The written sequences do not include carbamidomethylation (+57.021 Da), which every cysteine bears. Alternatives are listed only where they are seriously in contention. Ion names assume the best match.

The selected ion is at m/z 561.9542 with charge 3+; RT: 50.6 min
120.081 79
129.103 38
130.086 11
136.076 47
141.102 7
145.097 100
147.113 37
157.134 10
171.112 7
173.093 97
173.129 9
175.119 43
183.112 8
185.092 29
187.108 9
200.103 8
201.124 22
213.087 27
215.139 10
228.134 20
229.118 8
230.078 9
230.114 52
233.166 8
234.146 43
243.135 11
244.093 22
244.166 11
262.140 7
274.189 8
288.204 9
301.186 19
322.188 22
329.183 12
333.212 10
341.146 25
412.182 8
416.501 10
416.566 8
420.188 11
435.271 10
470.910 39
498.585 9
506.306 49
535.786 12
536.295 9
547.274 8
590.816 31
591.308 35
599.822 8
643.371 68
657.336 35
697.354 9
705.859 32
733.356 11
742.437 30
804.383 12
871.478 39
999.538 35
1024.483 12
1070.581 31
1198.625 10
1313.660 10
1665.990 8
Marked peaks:
mz,ion
175.119,y1 +R
288.204,y2 +L
435.271,y3 +F
506.306,y4 +A
643.371,y5 +H
322.188,y5++
742.437,y6 +V
871.478,y7 +E
999.538,y8 +Q
1070.581,y9 +A
535.786,y9++
1198.625,y10 +Q
599.822,y10++
1313.660,y11 +D
657.336,y11++
705.859,y12++ +P
470.910,y12+++
173.093,b2 +TA
590.816,y10-H2O++
591.308,y10-NH3++
697.354,y12-NH3++
145.097,a2
185.092,PD-CO internal
200.103,QA internal
201.124,EV-CO internal
213.087,PD internal
229.118,EV internal
244.093,DQ internal
341.146,PDQ internal
412.182,PDQA internal
120.081,F immonium
Shortlist:
1. TATPDQAQEVHAFLR | 99%
PTMs: none
Formula: C73H114N22O24
Theoretical neutral mass: 1682.8376 Da
Precursor mass error: +1.9 ppm
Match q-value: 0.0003
Source protein: Triosephosphate isomerase (Tpi, P29613)
Cleavage: one end was not made by the enzyme

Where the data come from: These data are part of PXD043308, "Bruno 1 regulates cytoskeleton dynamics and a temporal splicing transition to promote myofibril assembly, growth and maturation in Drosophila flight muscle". The material is from Drosophila melanogaster. Sample details: material: flight muscle. Cleavage enzyme: trypsin. Measured on Q Exactive HF (HCD).